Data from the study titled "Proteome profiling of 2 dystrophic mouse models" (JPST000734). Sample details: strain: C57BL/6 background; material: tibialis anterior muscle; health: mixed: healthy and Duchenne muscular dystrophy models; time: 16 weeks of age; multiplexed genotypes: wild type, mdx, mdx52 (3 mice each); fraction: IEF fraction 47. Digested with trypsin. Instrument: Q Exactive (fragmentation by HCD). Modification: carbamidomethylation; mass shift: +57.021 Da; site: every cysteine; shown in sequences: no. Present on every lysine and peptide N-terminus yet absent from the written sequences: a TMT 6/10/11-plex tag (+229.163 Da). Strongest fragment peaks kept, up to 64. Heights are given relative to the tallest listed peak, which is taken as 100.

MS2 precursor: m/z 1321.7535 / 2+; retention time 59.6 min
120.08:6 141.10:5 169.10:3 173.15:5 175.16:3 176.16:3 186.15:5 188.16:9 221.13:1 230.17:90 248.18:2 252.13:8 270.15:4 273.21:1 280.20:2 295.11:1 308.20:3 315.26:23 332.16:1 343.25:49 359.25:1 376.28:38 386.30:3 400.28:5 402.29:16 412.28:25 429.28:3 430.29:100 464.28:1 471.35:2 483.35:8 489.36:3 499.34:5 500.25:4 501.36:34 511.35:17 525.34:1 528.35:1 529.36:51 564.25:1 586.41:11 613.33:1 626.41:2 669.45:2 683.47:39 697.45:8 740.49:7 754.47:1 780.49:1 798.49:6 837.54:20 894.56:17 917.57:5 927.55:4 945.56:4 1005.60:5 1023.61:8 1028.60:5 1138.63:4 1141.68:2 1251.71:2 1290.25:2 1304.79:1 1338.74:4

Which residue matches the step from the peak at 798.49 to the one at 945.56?
Taking the difference yields 147.07, in agreement with phenylalanine (F), residue mass 147.07.

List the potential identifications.
LSVPATFM[Oxidation]LVSLDEGPGPPIK, probability 99%

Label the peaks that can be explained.
120.08 F immonium
141.10 internal PA-CO
169.10 internal PA
230.17 whole tag
252.13 internal PGP
270.15 internal PAT
295.11 internal FM[Oxidation]
308.20 internal PPI
315.26 a1
343.25 b1
359.25 y1-NH3
376.28 y1
402.29 a2
412.28 b2-H2O
430.29 b2
471.35 y2-H2O
489.36 y2
501.36 a3
511.35 b3-H2O
529.36 b3
564.25 internal PATFM[Oxidation]
586.41 y3
626.41 b4
669.45 a5
683.47 y4
697.45 b5
740.49 y5
780.49 b6-H2O
798.49 b6
837.54 y6
894.56 y7
917.57 a7
927.55 b7-H2O
945.56 b7
1005.60 y8-H2O
1023.61 y8
1028.60 b8-CH4SO
1138.63 y9
1141.68 b9-CH4SO
1251.71 y10
1338.74 y11

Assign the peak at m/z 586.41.
The ion observed at m/z 586.41 is y3. It represents the last 3 residues (PIK), charge 1+.